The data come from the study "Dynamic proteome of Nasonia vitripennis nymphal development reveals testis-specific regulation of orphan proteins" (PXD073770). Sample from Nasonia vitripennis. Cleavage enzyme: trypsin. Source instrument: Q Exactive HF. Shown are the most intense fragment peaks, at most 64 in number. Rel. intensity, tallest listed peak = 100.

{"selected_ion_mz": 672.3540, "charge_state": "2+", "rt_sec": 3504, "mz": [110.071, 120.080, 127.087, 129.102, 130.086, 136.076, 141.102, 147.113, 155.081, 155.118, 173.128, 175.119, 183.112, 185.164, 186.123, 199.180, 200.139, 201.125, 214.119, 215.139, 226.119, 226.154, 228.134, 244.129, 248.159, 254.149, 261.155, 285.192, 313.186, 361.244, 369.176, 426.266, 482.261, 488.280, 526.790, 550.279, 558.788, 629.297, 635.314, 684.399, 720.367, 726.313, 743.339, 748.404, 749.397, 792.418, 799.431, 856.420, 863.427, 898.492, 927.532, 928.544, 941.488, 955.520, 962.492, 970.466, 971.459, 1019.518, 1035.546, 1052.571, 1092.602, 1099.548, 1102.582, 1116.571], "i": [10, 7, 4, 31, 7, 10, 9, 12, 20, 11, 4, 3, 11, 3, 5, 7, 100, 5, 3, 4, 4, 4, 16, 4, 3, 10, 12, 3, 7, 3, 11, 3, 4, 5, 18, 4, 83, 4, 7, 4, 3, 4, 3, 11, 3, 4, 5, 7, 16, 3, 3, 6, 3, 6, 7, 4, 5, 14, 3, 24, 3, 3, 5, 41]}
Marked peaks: 147.113 is y1 +K | 261.155 is y2 +N | 488.280 is y4 +NI | 635.314 is y5 +M[Oxidation] | 748.404 is y6 +L | 863.427 is y7 +D | 962.492 is y8 +V | 1019.518 is y9 +G | 1116.571 is y10 +P | 558.788 is y10++ | 228.134 is b2 +NI | 856.420 is b8 | 970.466 is b9 +N | 129.102 is y1-H2O | 130.086 is y1-NH3 | 244.129 is y2-NH3 | 684.399 is y6-CH4SO | 799.431 is y7-CH4SO | 898.492 is y8-CH4SO | 955.520 is y9-CH4SO | 1052.571 is y10-CH4SO | 1099.548 is y10-NH3 | 526.790 is y10-CH4SO++ | 550.279 is y10-NH3++ | 792.418 is b8-CH4SO | 200.139 is a2 | 127.087 is int PG-CO | 155.081 is int PG | 254.149 is int PGV | 369.176 is int PGVD | 482.261 is int PGVDL | 629.297 is int PGVDLM[Oxidation]
Interpretation: NIPGVDLM[Oxidation]NINK
Chance of being right: 0.99
Could also be: none in contention
Mods: oxidation on M8
Chemical formula: C57H98N16O19S
Theoretical neutral mass: 1342.6915 Da
Mass error: +1.5 ppm
Bond coverage: 10 of 11
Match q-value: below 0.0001
Source protein: Large ribosomal subunit protein uL4 C-terminal domain-containing protein (100114585, A0A7M7G9F4)
Protein positions: 225-236
Observed mass: 1342.693 Da
Residues the ladder does not order: N1-I2